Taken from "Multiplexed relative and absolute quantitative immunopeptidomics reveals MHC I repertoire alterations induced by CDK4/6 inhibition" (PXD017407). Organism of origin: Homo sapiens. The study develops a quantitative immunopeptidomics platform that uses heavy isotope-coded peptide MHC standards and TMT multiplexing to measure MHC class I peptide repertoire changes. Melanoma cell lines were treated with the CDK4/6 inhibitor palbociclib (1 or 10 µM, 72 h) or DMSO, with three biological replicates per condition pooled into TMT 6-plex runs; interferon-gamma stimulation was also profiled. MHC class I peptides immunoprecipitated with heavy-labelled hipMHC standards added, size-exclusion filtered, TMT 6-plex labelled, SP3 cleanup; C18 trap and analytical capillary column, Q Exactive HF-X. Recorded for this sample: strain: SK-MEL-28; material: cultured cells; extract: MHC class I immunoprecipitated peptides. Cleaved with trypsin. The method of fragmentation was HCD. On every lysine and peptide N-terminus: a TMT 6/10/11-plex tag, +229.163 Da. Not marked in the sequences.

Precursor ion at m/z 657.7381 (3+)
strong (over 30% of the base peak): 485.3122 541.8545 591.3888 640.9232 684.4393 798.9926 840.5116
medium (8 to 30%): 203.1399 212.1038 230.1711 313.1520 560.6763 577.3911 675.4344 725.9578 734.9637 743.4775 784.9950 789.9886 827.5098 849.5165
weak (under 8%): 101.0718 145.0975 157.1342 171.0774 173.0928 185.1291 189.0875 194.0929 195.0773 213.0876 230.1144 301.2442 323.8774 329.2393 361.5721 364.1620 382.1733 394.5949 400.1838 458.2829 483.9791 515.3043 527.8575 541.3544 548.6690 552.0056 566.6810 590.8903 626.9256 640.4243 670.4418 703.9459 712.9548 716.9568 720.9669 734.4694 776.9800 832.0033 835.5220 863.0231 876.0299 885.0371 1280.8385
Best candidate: VEGPKLVVSTQTALA
Certainty: 99%
Not ruled out: none
Mods: only the fixed ones
Elemental formula: C83[13C]8H157N19[15N]2O26
Calculated monoisotopic mass: 1970.1818 Da
Matched intensity: 78%
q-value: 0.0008
Species: Bos taurus
Observed mass: 1970.192 Da
Termini: one end was not made by the enzyme
Residues the ladder does not order: P4-K5, L14-A15
Peak annotations: 101.07 immonium Q | 145.10 int TA-28 | 171.08 int ST-18 | 173.09 int TA | 185.13 y2-18 | 189.09 int ST | 203.14 y2 | 212.10 int TQ-18 | 230.11 int TQ | 230.17 cleaved tag | 301.24 a1 | 329.24 b1 | 458.28 b2 | 485.31 b5(2+) | 515.30 b3 | 541.85 b6(2+) | 591.39 b7(2+) | 640.92 b8(2+) | 675.43 b9-18(2+) | 684.44 b9(2+) | 725.96 b10-18(2+) | 734.96 b10(2+) | 789.99 b11-18(2+) | 798.99 b11(2+) | 840.51 b12-18(2+) | 849.52 b12(2+) | 876.03 b13-18(2+) | 885.04 b13(2+) | 1280.84 b8